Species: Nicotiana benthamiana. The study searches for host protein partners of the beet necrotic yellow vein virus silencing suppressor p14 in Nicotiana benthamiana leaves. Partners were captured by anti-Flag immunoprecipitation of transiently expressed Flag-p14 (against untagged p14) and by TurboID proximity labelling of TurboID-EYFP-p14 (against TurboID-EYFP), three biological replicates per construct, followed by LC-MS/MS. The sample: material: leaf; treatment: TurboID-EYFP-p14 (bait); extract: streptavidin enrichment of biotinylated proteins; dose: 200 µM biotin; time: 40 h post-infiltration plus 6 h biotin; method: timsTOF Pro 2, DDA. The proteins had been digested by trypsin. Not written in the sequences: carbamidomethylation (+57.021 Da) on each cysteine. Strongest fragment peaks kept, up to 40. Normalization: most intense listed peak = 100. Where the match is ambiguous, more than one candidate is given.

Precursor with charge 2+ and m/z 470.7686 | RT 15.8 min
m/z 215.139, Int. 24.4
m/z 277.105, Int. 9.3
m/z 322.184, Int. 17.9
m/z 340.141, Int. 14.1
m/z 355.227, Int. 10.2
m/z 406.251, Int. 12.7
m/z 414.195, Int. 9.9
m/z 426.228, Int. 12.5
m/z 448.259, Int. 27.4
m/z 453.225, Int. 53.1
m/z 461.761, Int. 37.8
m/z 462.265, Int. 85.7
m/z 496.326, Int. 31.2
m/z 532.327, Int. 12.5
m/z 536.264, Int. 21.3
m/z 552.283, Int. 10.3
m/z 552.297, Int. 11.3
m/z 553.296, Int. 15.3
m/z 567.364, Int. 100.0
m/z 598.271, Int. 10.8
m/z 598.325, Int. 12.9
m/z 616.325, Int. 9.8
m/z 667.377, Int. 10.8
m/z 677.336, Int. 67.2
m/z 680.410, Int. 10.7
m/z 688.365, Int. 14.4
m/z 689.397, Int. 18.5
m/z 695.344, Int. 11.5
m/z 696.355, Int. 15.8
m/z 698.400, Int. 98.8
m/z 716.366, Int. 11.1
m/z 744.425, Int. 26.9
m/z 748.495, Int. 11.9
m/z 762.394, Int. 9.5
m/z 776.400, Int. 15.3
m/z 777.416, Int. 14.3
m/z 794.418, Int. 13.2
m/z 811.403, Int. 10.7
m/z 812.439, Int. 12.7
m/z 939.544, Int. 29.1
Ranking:
  ELMAHLVK, 99%
Modifications: none
Calculated mass: 939.5212 Da
Mass error: +1.6 ppm
Intensity explained: 50%
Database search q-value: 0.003
Order not shown by the fragments: H5-L6
Interpreted peaks:
mz,ion
567.364,y5
698.400,y6
677.336,b6-18
453.225,int. LMAH
461.761,prec-18^2
496.326,y4
215.139,a2
776.400,b7-18
340.141,int. MAH
794.418,b7
406.251,y7^2
695.344,b6